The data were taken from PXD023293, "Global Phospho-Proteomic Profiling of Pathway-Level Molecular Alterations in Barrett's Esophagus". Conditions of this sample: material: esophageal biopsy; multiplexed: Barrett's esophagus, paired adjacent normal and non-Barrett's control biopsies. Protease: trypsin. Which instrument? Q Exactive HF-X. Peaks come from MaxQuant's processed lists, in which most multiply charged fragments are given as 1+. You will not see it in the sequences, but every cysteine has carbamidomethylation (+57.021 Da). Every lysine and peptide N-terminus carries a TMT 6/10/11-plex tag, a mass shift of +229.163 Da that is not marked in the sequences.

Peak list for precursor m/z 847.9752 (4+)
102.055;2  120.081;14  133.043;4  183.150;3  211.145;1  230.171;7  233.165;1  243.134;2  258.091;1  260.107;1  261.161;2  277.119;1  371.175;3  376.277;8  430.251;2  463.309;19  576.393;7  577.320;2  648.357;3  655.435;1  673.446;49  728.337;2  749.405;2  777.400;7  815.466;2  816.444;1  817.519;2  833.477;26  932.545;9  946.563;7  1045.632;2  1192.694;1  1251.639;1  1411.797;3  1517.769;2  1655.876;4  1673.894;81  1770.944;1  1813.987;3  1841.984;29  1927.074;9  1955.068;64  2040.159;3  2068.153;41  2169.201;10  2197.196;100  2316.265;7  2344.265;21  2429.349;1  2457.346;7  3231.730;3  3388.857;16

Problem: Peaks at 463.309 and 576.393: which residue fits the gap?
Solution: Observed difference: 113.084. Matching residue: leucine or isoleucine (L/I). Residue mass: 113.084.

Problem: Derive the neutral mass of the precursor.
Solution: 3387.872 Da, obtained as 4 × (m/z − 1.00728).

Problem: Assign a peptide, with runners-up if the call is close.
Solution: KTEEPPRDFDPALLEFLVCPLSK, secure

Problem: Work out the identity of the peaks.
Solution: 102.06 (imm(E)), 120.08 (imm(F)), 133.04 (imm(C(cam))), 183.15 (internal-PL-CO), 211.15 (internal-PL), 230.17 (cleaved tag), 233.17 (internal-FL-CO), 243.13 (internal-LE), 258.09 (internal-CP), 260.11 (internal-VC), 261.16 (internal-FL), 277.12 (internal-EF), 371.18 (internal-CPL), 376.28 (y1+), 463.31 (y2+), 576.39 (y3+), 655.44 (y4-H2O+), 673.45 (y4+), 728.34 (internal-PPRDFD), 815.47 (y5-H2O+), 816.44 (y5-NH3+), 817.52 (b3+), 833.48 (y5+), 932.55 (y6+), 946.56 (b4+), 1045.63 (y7+), 1192.69 (y8+), 1411.80 (b8+), 1655.88 (b10-H2O+), 1673.89 (b10+), 1770.94 (b11+), 1813.99 (y14-NH3+), 1841.98 (b12+), 1927.07 (a13+), 1955.07 (b13+), 2040.16 (a14+), 2068.15 (b14+), 2169.20 (a15+), 2197.20 (b15+), 2316.27 (a16+), 2344.27 (b16+), 2429.35 (a17+), 2457.35 (b17+)

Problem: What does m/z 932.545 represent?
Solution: The signal at m/z 932.545 corresponds to y6+, namely the last 6 residues (VCPLSK), charge 1+.

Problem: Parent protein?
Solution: Protein preY, mitochondrial (PYURF, Q96I23), residues 42 to 64.

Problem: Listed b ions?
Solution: b3, b4, b8, b10, b11, b12, b13, b14, b15, b16 and b17.

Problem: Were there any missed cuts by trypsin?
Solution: After K1 and R7; 2 in total.